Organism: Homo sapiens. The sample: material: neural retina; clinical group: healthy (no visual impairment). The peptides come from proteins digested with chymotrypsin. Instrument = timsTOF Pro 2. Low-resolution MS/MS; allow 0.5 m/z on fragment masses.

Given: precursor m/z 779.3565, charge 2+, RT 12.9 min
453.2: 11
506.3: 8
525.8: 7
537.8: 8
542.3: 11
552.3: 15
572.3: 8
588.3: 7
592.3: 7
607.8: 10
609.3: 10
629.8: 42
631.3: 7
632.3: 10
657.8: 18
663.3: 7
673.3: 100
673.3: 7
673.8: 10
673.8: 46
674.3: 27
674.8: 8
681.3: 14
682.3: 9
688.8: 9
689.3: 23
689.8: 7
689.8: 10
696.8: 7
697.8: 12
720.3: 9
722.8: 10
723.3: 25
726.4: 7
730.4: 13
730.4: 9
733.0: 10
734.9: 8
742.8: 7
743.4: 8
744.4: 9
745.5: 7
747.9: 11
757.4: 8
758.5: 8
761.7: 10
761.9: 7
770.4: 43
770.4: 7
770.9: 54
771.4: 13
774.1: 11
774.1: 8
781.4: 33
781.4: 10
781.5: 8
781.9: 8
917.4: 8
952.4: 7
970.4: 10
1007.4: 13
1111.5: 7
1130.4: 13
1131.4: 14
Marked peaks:
ion	m/z
y10^2	673.3
precursor-18^2	770.4
y9^2	629.8
y4	552.3
y5	681.3
b6-18	730.4
y8	1130.4
y3	453.2
y7	970.4
y11^2	722.8
y5-18	663.3
y7-18	952.4
b5	588.3
Suggested sequence: LVSKC[Carbamidomethyl]C[Carbamidomethyl]EEVRDY
Reliability: very strong
Modifications: carbamidomethylation on C5 and carbamidomethylation on C6; Formula: C64H104N18O23S2; Theoretical neutral mass: 1556.6963 Da; Precursor error: +1.4 ppm; Share of listed intensity explained: 32%; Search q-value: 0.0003; Organism: Homo sapiens; Observed mass: 1556.698 Da; Specificity: one end was not made by the enzyme